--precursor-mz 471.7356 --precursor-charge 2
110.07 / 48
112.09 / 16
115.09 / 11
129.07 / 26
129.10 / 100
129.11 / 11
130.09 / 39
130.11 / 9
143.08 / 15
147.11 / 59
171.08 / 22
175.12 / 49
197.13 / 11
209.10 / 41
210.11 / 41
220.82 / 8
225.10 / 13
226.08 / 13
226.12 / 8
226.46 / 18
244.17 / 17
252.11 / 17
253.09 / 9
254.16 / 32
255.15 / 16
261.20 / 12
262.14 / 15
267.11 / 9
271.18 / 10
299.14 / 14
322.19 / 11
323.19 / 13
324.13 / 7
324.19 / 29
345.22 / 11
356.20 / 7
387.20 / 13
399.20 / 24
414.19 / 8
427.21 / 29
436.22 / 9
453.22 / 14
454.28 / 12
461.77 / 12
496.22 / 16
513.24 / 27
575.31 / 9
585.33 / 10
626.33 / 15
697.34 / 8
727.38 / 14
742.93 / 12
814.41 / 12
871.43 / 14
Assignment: AGSTINHDK [high, 99%]
Modifications: none; Formula: C38H63N13O15; Monoisotopic mass: 941.4567 Da; Matched intensity: 45%; Backbone bonds with an ion: 8 of 8; Residues the ladder does not order: none
Annotated peaks:
110.07 / 48 [imm. H]
112.09 / 16 [none]
115.09 / 11 [none]
129.07 / 26 [b2]
129.10 / 100 [y1-H2O]
129.11 / 11 [none]
130.09 / 39 [y1-NH3]
130.11 / 9 [y1-H2O iso1]
143.08 / 15 [none]
147.11 / 59 [y1]
171.08 / 22 [none]
175.12 / 49 [none]
197.13 / 11 [none]
209.10 / 41 [none]
210.11 / 41 [none]
220.82 / 8 [none]
225.10 / 13 [none]
226.08 / 13 [none]
226.12 / 8 [none]
226.46 / 18 [none]
244.17 / 17 [none]
252.11 / 17 [none]
253.09 / 9 [none]
254.16 / 32 [none]
255.15 / 16 [none]
261.20 / 12 [none]
262.14 / 15 [y2]
267.11 / 9 [none]
271.18 / 10 [none]
299.14 / 14 [b4-H2O]
322.19 / 11 [none]
323.19 / 13 [none]
324.13 / 7 [none]
324.19 / 29 [none]
345.22 / 11 [none]
356.20 / 7 [none]
387.20 / 13 [none]
399.20 / 24 [y3]
414.19 / 8 [none]
427.21 / 29 [y8-H2O++]
436.22 / 9 [y8++]
453.22 / 14 [none]
454.28 / 12 [none]
461.77 / 12 [none]
496.22 / 16 [y4-NH3]
513.24 / 27 [y4]
575.31 / 9 [none]
585.33 / 10 [none]
626.33 / 15 [y5]
697.34 / 8 [none]
727.38 / 14 [y6]
742.93 / 12 [none]
814.41 / 12 [y7]
871.43 / 14 [y8]

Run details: Proteins were digested with trypsin. Spectra were acquired by HCD fragmentation.